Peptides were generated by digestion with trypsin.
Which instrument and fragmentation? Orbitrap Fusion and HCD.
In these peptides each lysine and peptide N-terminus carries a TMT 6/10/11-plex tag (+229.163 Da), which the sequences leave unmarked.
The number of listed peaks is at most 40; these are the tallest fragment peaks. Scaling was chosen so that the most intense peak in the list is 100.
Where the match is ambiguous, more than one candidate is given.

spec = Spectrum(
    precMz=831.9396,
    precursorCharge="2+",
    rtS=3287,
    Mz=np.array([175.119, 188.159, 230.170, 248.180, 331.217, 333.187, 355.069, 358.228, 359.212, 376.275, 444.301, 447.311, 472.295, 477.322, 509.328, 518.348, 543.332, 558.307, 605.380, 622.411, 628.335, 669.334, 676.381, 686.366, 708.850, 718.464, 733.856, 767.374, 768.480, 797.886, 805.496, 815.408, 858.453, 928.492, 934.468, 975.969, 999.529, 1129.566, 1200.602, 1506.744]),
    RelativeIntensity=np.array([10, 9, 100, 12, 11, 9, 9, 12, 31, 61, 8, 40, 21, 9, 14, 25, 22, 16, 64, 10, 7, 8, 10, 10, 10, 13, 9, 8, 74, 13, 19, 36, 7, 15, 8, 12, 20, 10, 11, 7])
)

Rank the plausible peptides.
EIAWEEGQDK
Confidence in the match: confident

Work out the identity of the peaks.
376.275 y1 | 676.381 y4 | 934.468 y6 | 359.212 b1 | 472.295 b2 | 543.332 b3 | 858.453 b5 | 331.217 a1 | 444.301 a2 | 230.170 cleaved tag